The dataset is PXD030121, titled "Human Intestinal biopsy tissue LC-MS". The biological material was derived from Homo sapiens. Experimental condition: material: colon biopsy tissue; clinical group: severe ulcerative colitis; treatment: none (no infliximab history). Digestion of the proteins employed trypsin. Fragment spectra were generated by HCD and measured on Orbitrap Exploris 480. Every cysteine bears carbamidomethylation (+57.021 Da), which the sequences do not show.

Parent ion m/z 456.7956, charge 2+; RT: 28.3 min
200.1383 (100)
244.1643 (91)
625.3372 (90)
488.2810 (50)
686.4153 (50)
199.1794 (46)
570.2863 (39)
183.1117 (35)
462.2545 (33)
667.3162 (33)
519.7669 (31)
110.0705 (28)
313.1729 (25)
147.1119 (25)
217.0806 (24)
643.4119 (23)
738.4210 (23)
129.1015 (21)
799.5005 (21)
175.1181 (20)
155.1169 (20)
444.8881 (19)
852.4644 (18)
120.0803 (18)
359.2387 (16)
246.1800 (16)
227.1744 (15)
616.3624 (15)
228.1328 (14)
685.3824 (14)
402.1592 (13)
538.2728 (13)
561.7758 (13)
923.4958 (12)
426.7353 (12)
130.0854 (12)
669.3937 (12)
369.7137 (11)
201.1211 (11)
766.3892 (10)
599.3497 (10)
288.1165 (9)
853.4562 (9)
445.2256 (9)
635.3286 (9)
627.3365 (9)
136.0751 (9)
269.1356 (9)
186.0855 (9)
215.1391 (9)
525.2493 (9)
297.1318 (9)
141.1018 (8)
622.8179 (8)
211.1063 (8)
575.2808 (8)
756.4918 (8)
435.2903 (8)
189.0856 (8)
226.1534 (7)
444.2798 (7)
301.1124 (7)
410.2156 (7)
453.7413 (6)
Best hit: ILAK[+43.0058]SLPK
Posterior probability: 90%
Modified residues: carbamylation on K4
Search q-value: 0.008
Protein's organism: Homo sapiens
Neutral mass: 911.577 Da
Peak identities:
y(2): 244.1643
y(6): 686.4153
a(2): 199.1794
y(1): 147.1119
y(1)-H2O: 129.1015
y(7): 799.5005
b(2): 227.1744
y(1)-NH3: 130.0854
y(6)-NH3: 669.3937
b(4)-H2O(2+): 226.1534
y(4): 444.2798